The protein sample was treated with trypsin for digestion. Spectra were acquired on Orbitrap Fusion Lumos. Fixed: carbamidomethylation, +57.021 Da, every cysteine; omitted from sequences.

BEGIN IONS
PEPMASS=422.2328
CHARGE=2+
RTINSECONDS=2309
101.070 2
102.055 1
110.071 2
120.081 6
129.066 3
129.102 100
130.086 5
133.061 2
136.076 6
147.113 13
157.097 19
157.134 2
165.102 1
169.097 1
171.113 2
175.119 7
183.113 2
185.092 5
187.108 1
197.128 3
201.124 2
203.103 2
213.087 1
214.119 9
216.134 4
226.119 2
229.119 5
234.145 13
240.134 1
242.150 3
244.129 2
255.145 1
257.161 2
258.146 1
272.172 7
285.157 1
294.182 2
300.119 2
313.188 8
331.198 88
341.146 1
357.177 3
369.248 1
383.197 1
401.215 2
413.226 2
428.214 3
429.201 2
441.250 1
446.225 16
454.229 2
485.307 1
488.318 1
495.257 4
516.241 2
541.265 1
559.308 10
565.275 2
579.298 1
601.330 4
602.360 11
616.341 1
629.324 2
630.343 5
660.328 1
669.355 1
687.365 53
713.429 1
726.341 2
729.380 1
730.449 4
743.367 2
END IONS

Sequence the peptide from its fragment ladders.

Taking the precursor at m/z 422.2328 with its charge of 2+, we get a neutral mass of 842.451 Da.

The y series goes from the C-terminus, and its starting value is water plus a proton (19.018):
y1 147.113: +128.095 = K
y2 234.145: +87.032 = S
y3 331.198: +97.053 = P
y4 446.225: +115.027 = D
y5 559.308: +113.083 = L/I
y6 630.343: +71.035 = A
y7 687.365: +57.022 = G
Last y ion to whole peptide (MH+): 156.09 = a gap consistent with R, or G + V

We read the b series from the N-terminus, starting from a proton (1.007):
b? 157.097: +156.090 = a gap consistent with R, or G + V
b? 214.119: +57.022 = G
b? 285.157: +71.038 = A

From these steps alone: {156.090}GALDPSK. I and L are not distinguished.

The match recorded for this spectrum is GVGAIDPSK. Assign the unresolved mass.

156.090 Da is GV, whose residues add up to 156.090.
Its calculated mass is 842.450 Da, and the precursor gives 842.451.

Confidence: 99%
Assigned peaks: 101.07 int(GA-CO), 129.07 int(GA), 129.10 a2, 130.09 y1-NH3, 147.11 y1, 157.10 b2, 185.09 int(PS), 201.12 int(ID-CO), 213.09 int(DP), 214.12 b3, 216.13 y2-H2O, 229.12 int(ID), 234.15 y2, 242.15 int(GAI), 257.16 a4, 285.16 b4, 300.12 int(DPS), 313.19 y3-H2O, 331.20 y3, 357.18 int(GAID), 413.23 parent-H2O++, 428.21 y4-H2O, 429.20 y4-NH3, 446.23 y4, 495.26 b6-H2O, 559.31 y5, 630.34 y6, 669.36 y7-H2O, 687.37 y7